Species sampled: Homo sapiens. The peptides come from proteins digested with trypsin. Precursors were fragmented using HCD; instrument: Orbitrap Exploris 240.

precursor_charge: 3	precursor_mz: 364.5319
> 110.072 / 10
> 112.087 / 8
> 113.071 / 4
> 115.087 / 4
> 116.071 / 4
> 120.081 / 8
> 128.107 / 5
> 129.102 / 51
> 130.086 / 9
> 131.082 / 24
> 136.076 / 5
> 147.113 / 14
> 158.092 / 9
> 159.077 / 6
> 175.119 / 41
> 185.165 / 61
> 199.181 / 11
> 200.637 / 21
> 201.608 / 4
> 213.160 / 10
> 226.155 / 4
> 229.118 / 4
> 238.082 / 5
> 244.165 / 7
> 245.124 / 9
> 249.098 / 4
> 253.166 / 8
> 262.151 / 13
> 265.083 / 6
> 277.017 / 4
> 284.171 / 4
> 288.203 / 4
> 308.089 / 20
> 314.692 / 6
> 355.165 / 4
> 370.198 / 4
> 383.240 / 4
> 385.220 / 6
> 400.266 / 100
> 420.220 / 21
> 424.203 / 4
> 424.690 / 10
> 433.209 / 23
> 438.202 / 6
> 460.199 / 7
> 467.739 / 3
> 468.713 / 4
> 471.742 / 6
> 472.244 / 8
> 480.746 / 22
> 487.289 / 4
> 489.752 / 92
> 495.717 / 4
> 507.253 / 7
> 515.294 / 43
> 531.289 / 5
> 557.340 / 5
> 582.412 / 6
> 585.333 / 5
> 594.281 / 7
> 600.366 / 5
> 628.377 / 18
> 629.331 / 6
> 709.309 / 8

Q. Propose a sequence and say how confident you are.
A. ILRDSSGTSR - 0.99

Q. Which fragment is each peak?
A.
112.087,imm R-NH3
158.092,y1-NH3
175.119,y1
199.181,a2
201.608,y4-H2O²⁺
245.124,y2-NH3
262.151,y2
385.220,internal LRD
420.220,y4
424.203,y8-H2O²⁺
433.209,y8²⁺
480.746,y9-H2O²⁺
489.752,y9²⁺
507.253,y5
557.340,a5
585.333,b5
594.281,y6
709.309,y7

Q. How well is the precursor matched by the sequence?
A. The m/z should be 364.5316 in theory, so the error is +0.7 ppm.

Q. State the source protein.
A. RNA-binding motif, single-stranded-interacting protein 1 (RBMS1, P29558), residues 172 to 181.